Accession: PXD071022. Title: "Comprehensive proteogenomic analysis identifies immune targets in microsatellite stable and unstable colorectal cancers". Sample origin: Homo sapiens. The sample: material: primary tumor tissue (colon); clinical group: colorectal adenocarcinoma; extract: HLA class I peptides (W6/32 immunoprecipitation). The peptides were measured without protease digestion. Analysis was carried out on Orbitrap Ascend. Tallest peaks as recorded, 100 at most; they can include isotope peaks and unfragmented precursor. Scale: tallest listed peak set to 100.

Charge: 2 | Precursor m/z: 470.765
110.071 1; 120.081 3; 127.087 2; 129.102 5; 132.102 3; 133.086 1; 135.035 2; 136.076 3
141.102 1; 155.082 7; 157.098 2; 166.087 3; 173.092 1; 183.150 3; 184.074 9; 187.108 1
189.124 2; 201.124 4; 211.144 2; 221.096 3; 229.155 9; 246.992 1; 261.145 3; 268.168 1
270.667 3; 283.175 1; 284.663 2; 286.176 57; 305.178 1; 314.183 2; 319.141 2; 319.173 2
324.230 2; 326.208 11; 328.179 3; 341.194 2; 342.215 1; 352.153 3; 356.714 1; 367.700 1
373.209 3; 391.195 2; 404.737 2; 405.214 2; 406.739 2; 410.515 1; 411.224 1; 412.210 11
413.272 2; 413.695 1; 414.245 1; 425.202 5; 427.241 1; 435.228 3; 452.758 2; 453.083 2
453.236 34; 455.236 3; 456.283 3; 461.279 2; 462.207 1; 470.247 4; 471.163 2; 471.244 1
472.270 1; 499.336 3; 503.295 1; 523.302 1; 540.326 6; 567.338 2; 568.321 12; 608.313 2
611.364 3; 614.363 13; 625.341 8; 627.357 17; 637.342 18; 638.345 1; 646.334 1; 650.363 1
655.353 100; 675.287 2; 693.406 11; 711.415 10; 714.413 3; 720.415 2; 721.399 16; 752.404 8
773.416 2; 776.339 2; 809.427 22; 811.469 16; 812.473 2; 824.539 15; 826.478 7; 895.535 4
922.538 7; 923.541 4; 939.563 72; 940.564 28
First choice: SPRNISPGL [firm, 99%]
Modified residues: none | Calculated monoisotopic mass: 939.5138 Da | Intensity explained: 39% | Bond coverage: 6 of 8 | Protein's organism: Homo sapiens | Neutral mass: 939.515 Da | Order not shown by the fragments: S1-R3
Peak labels:
  132.102 y1 +L
  189.124 y2 +G
  286.176 y3 +P
  373.209 y4 +S
  341.194 b3 +SPR
  455.236 b4 +N
  568.321 b5 +I
  284.663 b5++
  655.353 b6 +S
  328.179 b6++
  752.404 b7 +P
  809.427 b8 +G
  405.214 b8++
  268.168 y3-H2O
  637.342 b6-H2O
  319.173 b6-H2O++
  367.700 b7-H2O++
  157.098 a2
  427.241 a4
  540.326 a5
  627.357 a6
  638.345 b6-H2O iso1